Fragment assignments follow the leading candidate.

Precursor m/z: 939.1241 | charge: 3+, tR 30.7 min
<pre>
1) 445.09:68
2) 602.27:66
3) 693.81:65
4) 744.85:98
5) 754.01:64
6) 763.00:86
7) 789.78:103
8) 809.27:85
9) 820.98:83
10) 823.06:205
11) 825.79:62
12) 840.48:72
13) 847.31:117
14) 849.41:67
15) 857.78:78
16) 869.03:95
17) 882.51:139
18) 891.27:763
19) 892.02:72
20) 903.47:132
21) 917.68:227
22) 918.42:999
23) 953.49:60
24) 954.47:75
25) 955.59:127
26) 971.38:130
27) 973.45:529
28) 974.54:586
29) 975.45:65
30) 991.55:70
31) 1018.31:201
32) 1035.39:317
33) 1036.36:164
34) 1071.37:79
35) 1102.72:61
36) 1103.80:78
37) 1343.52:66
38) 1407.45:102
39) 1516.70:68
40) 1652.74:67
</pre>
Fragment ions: 891.27 y_16(2+), 973.45 y_9, 1035.39 b_9, 917.68 y_17-H2O(2+), 823.06 y_22(3+), 1018.31 b_9-NH3, 1036.36 b_9 isotope, 955.59 y_9-H2O, 744.85 y_13(2+), 445.09 y_4
Leading candidate: SM[Oxidation]DNEENKAPPVEEQKGQTIEAQAR 60%; or something else 40%

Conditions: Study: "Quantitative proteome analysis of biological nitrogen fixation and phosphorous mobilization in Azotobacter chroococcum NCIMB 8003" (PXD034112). Experimental condition: organism: Azotobacter chroococcum; strain: NCIMB 8003; material: cells. Protein digestion was performed with trypsin. Mass spectrometer: Orbitrap Fusion. Fragmentation method: CID. MS2 resolution: low (0.5 m/z tolerance).